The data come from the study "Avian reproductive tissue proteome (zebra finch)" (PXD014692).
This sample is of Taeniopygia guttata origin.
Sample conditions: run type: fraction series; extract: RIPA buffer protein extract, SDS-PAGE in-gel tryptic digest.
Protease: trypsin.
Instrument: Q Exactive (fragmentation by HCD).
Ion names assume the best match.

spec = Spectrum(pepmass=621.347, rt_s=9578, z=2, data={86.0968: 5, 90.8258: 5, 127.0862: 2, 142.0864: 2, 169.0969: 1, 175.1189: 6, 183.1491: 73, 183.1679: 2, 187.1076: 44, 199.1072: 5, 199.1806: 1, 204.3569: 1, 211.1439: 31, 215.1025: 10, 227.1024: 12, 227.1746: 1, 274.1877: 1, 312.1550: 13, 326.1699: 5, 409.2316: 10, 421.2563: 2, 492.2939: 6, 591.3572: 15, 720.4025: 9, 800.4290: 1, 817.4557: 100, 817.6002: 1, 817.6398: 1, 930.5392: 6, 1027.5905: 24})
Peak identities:
y7	817.4557
int PL-CO	183.1491
a2	187.1076
int PL	211.1439
y9	1027.5905
y5	591.3572
b3	312.1550
int PE	227.1024
b2	215.1025
y7++	409.2316
y6	720.4025
y1	175.1189
y4	492.2939
y8	930.5392
int PEV	326.1699
immonium L/I	86.0968
int PE-CO	199.1072
y3	421.2563
y7-NH3	800.4290
y2	274.1877
Candidate: DVPLPEVAFVR - 99%
Molecular formula: C58H92N14O16
Monoisotopic mass: 1240.6816 Da
Cleavages seen: 9 of 10
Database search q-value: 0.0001
Protein: Cytochrome c oxidase subunit 4 isoform 1, mitochondrial (LOC100222254, A0A674HPN4)
Species: Taeniopygia guttata
Observed mass: 1240.679 Da
Order taken from the database: D1-V2